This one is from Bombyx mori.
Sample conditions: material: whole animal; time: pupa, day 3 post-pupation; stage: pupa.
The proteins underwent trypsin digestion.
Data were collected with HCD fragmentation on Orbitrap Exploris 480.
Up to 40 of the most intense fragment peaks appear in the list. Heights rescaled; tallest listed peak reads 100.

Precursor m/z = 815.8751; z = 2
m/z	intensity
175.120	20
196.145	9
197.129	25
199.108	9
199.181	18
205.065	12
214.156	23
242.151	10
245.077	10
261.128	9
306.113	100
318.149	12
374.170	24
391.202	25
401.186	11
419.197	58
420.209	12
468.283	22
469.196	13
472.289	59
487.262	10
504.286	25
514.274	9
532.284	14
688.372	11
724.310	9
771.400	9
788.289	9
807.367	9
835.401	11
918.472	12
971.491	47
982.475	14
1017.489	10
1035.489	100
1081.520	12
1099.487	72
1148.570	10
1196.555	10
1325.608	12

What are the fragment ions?
175.120 y1, 472.289 y4, 688.372 y6, 835.401 y7, 982.475 y8, 242.151 b2, 771.400 y7-CH4SO, 918.472 y8-CH4SO, 1325.608 y11-CH4SO, 469.196 b4-NH3, 214.156 a2, 807.367 p-NH3^2

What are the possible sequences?
QLEDYFM[+15.9949]TDPISR, 99%

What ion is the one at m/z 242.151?
The peak at m/z 242.151 comes from b2, that is, the first 2 residues (QL), charge 1+.

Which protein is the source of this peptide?
NADH-ubiquinone oxidoreductase 75 kDa subunit, mitochondrial (A0A8R2AP21), residues 699 to 711.

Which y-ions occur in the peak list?
y1, y4, y6, y7 and y8.

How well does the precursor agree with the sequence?
The theoretical m/z is 815.8745, which gives an error of +0.7 ppm.